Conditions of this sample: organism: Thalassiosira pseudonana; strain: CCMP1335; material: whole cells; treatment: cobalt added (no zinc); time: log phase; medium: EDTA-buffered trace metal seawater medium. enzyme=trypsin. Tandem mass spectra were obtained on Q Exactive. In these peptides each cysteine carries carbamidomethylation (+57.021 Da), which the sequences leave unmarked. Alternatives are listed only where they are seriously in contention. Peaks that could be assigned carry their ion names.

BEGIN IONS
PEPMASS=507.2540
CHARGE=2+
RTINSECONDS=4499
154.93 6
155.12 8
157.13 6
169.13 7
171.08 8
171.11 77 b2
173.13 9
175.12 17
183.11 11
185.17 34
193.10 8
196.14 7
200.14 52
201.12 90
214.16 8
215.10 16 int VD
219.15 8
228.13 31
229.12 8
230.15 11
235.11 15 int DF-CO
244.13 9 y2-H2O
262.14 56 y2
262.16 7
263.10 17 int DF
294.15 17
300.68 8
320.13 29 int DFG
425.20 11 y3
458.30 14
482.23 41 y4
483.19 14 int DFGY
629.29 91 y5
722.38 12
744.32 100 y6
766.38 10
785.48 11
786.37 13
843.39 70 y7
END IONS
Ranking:
1) GLVDFGYDK 0.90
Mods: none
Monoisotopic mass: 1012.4866 Da
Explained intensity: 56%
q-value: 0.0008
Protein match: SSD domain-containing protein (THAPSDRAFT_21161, B8BTM9)
Measured neutral mass: 1012.493 Da
Stretches of unproven order: G1-L2, D8-K9